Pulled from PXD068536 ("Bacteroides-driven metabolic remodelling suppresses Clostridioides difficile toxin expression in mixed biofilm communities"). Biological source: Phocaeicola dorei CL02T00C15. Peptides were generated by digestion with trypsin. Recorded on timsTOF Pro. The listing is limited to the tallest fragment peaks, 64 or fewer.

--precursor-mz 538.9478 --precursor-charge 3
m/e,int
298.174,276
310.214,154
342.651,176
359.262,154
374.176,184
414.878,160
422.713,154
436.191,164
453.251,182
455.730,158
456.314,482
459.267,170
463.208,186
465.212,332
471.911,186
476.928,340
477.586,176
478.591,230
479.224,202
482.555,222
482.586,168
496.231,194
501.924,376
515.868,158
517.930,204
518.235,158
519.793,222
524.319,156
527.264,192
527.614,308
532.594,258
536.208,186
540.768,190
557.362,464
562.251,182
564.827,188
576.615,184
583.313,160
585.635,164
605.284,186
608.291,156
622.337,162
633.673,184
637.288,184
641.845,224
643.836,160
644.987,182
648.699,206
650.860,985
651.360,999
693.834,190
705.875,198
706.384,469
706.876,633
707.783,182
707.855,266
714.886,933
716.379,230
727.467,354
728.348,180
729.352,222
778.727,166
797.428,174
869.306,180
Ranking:
#1 GEQGDKGTDGLTPVIK - 99%
Elemental formula: C68H115N19O26 | Mass error: -2.8 ppm | Share of listed intensity explained: 36% | Order not shown by the fragments: G1-E2, K6-D9, G10-L11, V14-K16
Fragment annotation:
y(3): 359.26
y(4): 456.31
y(5): 557.36
y(7): 727.47
y(11)++: 564.83
y(12)++: 622.34
y(13)++: 650.86
y(14)++: 714.89
y(13)-H2O++: 641.85
y(14)-H2O++: 705.88
y(14)-NH3++: 706.38
internal TPV: 298.17
y(13)++ M+1: 651.36